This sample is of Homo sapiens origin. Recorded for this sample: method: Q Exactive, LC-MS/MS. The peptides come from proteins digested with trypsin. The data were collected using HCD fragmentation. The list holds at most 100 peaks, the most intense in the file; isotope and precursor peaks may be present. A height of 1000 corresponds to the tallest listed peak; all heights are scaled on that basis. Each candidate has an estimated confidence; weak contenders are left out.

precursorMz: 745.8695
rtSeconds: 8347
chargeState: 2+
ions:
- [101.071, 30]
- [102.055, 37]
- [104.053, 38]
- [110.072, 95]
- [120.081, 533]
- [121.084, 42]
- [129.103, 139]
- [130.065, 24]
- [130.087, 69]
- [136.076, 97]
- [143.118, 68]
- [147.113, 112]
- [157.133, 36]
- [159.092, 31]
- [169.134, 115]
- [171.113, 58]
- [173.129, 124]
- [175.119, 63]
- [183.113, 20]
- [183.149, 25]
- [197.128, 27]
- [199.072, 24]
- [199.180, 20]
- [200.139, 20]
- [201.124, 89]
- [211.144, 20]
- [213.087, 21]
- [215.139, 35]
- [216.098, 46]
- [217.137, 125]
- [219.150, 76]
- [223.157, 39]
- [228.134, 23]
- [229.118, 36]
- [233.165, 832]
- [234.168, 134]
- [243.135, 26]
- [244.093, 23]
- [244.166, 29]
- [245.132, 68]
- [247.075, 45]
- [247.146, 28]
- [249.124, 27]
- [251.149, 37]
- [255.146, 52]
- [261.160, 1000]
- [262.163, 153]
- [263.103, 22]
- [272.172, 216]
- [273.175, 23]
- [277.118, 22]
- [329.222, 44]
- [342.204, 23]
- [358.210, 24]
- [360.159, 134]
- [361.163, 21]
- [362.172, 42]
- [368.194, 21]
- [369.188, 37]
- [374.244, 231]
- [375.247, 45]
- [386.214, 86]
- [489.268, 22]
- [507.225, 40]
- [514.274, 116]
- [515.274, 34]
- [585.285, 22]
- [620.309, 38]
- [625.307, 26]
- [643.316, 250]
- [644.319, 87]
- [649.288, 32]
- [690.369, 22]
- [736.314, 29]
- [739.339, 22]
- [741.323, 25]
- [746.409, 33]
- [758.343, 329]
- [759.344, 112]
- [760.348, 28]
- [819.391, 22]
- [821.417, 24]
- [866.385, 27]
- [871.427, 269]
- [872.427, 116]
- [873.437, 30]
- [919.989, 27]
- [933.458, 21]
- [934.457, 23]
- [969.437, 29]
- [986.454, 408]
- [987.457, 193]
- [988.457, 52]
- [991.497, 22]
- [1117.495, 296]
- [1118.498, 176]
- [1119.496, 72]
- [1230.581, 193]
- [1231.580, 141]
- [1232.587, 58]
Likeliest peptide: IFLMDLN[Deamidated]EQNPR 99%
Elemental formula: C65H103N17O21S | Monoisotopic mass: 1489.7235 Da | Matched intensity: 77% | Organism: Homo sapiens | Residues whose order the peaks leave open: I1-F2
What each peak is: imm. Q 101.071, imm. E 102.055, imm. M 104.053, imm. F 120.081, imm. F M+1 121.084, y1 175.119, internal-DL-CO 201.124, internal-LM-CO 217.137, internal-DL 229.118, a2 233.165, a2 M+1 234.168, internal-LM 245.132, internal-MD 247.075, y2-NH3 255.146, b2 261.160, b2 M+1 262.163, y2 272.172, y2 M+1 273.175, internal-LMD 360.159, internal-LMD M+1 361.163, y3-NH3 369.188, b3 374.244, b3 M+1 375.247, y3 386.214, internal-FLMD 507.225, y4 514.274, y4 M+1 515.274, b5 620.309, y5-H2O 625.307, y5 643.316, y5 M+1 644.319, y6-NH3 741.323, y6 758.343, y6 M+1 759.344, y6 M+2 760.348, y7 871.427, y7 M+1 872.427, y7 M+2 873.437, y8 986.454, y8 M+1 987.457, y8 M+2 988.457, y9 1117.495, y9 M+1 1118.498, y9 M+2 1119.496, y10 1230.581, y10 M+1 1231.580, y10 M+2 1232.587